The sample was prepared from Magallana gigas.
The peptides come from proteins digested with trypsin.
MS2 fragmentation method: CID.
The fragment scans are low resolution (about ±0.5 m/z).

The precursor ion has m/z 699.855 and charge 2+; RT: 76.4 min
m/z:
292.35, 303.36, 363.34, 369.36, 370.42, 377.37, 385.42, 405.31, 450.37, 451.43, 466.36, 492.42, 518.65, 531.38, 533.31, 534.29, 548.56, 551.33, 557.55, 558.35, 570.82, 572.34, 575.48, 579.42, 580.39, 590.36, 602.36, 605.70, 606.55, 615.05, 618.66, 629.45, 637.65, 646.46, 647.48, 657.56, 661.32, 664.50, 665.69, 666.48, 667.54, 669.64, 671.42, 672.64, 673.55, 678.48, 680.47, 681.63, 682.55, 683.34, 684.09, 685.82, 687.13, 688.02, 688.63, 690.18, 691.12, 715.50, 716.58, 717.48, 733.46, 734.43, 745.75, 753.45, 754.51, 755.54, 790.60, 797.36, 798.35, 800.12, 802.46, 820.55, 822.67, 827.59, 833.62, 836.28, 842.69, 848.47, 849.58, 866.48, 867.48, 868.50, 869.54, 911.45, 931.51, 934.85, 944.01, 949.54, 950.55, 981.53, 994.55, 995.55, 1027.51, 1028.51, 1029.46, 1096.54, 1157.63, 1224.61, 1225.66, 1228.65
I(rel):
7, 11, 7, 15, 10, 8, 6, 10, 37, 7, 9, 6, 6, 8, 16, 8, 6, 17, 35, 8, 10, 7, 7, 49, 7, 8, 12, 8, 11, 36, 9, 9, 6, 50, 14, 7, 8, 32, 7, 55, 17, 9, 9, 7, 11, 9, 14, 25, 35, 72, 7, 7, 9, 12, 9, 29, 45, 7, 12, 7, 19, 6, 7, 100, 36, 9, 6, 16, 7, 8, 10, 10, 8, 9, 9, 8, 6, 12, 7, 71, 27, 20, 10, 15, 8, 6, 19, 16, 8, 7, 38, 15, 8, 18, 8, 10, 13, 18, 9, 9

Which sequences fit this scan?
AVAYQLSSEFQR
Estimated confidence: 0.99

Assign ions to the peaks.
303.36 is y2, 405.31 is b4, 450.37 is y3, 451.43 is y3 isotope, 533.31 is b5, 579.42 is y4, 580.39 is y4 isotope, 615.05 is y10^2, 629.45 is b6-NH3, 646.46 is b6, 647.48 is b6 isotope, 664.50 is y11^2, 666.48 is y5, 667.54 is y5 isotope, 691.12 is p-H2O^2, 715.50 is b7-H2O, 733.46 is b7, 734.43 is b7 isotope, 753.45 is y6, 754.51 is y6 isotope, 802.46 is b8-H2O, 820.55 is b8, 848.47 is y7-H2O, 866.48 is y7, 867.48 is y7 isotope, 931.51 is b9-H2O, 949.54 is b9, 950.55 is b9 isotope, 994.55 is y8, 995.55 is y8 isotope, 1096.54 is b10, 1157.63 is y9, 1224.61 is b11, 1225.66 is b11 isotope, 1228.65 is y10

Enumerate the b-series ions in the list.
b4, b5, b6, b7, b8, b9, b10 and b11.